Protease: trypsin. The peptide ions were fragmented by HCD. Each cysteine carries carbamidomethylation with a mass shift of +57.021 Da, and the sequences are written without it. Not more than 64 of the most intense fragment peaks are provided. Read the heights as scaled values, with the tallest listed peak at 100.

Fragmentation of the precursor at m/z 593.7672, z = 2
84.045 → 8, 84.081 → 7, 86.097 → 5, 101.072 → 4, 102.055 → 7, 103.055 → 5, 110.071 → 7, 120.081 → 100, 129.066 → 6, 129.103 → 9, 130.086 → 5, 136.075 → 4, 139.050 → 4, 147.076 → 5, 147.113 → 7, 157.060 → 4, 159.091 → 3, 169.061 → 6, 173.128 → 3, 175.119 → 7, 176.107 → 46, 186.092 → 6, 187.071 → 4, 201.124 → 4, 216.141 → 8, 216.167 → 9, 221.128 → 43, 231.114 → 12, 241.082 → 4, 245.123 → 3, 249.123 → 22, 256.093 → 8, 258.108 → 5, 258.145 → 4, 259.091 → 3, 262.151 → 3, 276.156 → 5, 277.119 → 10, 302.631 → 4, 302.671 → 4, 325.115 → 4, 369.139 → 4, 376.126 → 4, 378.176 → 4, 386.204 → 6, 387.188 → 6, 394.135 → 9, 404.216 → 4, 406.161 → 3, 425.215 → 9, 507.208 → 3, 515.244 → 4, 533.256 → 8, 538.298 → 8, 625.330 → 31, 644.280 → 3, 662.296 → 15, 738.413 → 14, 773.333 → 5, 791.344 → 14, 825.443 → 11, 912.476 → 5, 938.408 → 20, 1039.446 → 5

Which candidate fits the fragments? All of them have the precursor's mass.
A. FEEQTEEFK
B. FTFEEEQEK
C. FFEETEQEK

FTFEEEQEK, labeled B. Matches among the b and y ions: 4 for A, 9 for B and 5 for C.

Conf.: 99%
Fragment assignments: 84.045 [imm. E-H2O], 84.081 [imm. K-NH3], 101.072 [imm. Q], 102.055 [imm. E], 120.081 [imm. F], 129.103 [y1-H2O], 130.086 [y1-NH3], 147.113 [y1], 221.128 [a2], 231.114 [b2-H2O], 241.082 [internal EE-H2O], 249.123 [b2], 258.108 [internal EQ], 258.145 [y2-H2O], 259.091 [internal EE], 276.156 [y2], 277.119 [internal FE], 378.176 [b3-H2O], 386.204 [y3-H2O], 387.188 [y3-NH3], 404.216 [y3], 406.161 [internal FEE], 507.208 [internal TFEE], 515.244 [y4-H2O], 533.256 [y4], 644.280 [y5-H2O], 662.296 [y5], 773.333 [y6-H2O], 791.344 [y6], 938.408 [y7], 1039.446 [y8]
Probable second peptide in the scan: EGSSSLSLYSR, charge 2, m/z 593.29; its peaks: 175.119 [y1], 187.071 [b2], 262.151 [y2], 425.215 [y3], 538.298 [y4], 625.330 [y5], 738.413 [y6], 825.443 [y7], 912.476 [y8]